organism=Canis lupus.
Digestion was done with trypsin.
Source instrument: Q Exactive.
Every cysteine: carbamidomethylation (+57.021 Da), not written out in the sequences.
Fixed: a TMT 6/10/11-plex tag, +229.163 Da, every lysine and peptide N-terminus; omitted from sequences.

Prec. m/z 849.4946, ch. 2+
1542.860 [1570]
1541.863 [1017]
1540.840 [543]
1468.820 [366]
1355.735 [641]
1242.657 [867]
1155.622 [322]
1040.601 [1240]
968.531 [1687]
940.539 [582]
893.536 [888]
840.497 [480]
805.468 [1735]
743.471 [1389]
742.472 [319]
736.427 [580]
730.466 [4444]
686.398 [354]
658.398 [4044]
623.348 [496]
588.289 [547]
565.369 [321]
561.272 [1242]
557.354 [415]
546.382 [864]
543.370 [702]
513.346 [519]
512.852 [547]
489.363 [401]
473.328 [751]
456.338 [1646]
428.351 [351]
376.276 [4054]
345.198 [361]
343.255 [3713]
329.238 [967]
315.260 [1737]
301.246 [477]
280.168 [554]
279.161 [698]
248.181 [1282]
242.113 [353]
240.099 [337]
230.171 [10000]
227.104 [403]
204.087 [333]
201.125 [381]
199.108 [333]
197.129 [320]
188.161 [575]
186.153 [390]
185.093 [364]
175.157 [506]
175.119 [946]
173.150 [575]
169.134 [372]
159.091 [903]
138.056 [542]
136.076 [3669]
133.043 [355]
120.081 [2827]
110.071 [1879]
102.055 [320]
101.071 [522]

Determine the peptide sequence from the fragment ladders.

The uncharged mass of the precursor at m/z 849.4946 (2+) is 1696.975 Da.

y-ion series, C-terminus onward, starting at 19.018 (water plus a proton):
y1 376.276: +357.258 = K(+229.16)
y2 489.363: +113.087 = L/I
y3 546.382: +57.019 = G
y5 730.466: +184.084 = perhaps P + S (order unknown)
y6 893.536: +163.070 = Y
y7 1040.601: +147.065 = F
y8 1155.622: +115.021 = D
y9 1242.657: +87.035 = S
y10 1355.735: +113.078 = L/I
MH+ exceeds the last y ion by 342.25, corresponding to L/I with the terminal +229.16

b ions, from the N-terminus, starting at a proton (1.007):
b1 343.255: +342.248 = L/I with the terminal +229.16
b2 456.338: +113.083 = L/I
b3 543.370: +87.032 = S
b4 658.398: +115.028 = D
b5 805.468: +147.070 = F
b6 968.531: +163.063 = Y

Putting the steps together: LLSDFY<184.084>GLK. This is not a full sequence. Mass does not tell L from I, so L stands for either.

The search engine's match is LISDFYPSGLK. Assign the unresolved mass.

Gap 184.084 -> PS (184.085)
The peptide's calculated mass is 1696.981 Da.

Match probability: 99%
Assigned peaks:
y1	376.276
y2	489.363
y3	546.382
y5	730.466
y6	893.536
y7	1040.601
y8	1155.622
y9	1242.657
y10	1355.735
b1	343.255
b2	456.338
b3	543.370
b4	658.398
b5	805.468
b6	968.531
a1	315.260
a6	940.539
p-H2O++	840.497
internal-PS	185.093
internal-IS	201.125
internal-PSG	242.113
Imm-F	120.081
Imm-Y	136.076
cleaved tag	230.171